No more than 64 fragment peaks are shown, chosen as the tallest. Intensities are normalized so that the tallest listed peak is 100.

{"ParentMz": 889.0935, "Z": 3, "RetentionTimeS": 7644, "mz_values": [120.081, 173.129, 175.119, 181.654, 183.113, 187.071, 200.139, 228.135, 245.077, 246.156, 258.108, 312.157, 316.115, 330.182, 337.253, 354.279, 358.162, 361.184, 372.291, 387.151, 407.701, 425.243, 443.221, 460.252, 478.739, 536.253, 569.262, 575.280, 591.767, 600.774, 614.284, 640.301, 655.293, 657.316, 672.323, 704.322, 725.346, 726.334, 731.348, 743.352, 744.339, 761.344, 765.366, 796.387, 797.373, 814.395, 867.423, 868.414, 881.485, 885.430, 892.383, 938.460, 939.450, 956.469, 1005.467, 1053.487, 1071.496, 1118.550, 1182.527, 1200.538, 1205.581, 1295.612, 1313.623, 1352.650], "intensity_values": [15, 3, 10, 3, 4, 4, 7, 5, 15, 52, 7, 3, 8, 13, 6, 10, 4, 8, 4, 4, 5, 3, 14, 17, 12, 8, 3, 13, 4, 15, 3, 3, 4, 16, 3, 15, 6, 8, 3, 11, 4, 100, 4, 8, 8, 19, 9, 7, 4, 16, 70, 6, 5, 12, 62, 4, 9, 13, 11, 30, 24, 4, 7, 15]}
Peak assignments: 175.119 is y1+ +R, 246.156 is y2+ +A, 361.184 is y3+ +D, 460.252 is y4+ +V, 575.280 is y5+ +D, 704.322 is y6+ +E, 761.344 is y7+ +G, 892.383 is y8+ +M, 1005.467 is y9+ +L, 1118.550 is y10+ +I, 1205.581 is y11+ +S, 1352.650 is y12+ +F, 228.135 is b2+ +QV, 672.323 is b6+, 743.352 is b7+ +A, 814.395 is b8+ +A, 885.430 is b9+ +A, 956.469 is b10+ +A, 1071.496 is b11+ +D, 1200.538 is b12+ +E, 1313.623 is b13+ +L, 443.221 is y4-NH3+, 312.157 is b3-NH3+, 425.243 is b4-NH3+, 655.293 is b6-NH3+, 725.346 is b7-H2O+, 726.334 is b7-NH3+, 796.387 is b8-H2O+, 797.373 is b8-NH3+, 867.423 is b9-H2O+, 938.460 is b10-H2O+, 939.450 is b10-NH3+, 1053.487 is b11-H2O+, 1182.527 is b12-H2O+, 1295.612 is b13-H2O+, 200.139 is a2+, 187.071 is internal DA, 245.077 is internal DE, 258.108 is internal DAA, 316.115 is internal ADE, 358.162 is internal DEL, 387.151 is internal AADE, 120.081 is imm(F)
Leading candidate: QVTLDDAAAADELFSILMGEDVDAR
ID confidence: 99%
Alternative assignments: -
PTMs: none; Elemental formula: C113H181N29O43S; Monoisotopic mass: 2664.2589 Da; Error: -0.1 ppm; Matched intensity: 83%; Protein match: DNA gyrase subunit B (gyrB, P9WG45); Location: 635-659; Taxon: Mycobacterium tuberculosis

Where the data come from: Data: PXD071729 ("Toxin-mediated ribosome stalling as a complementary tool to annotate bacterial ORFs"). Species sampled: Mycobacterium tuberculosis H37Rv. Protease for the digest: trypsin. The instrument used was Orbitrap Eclipse.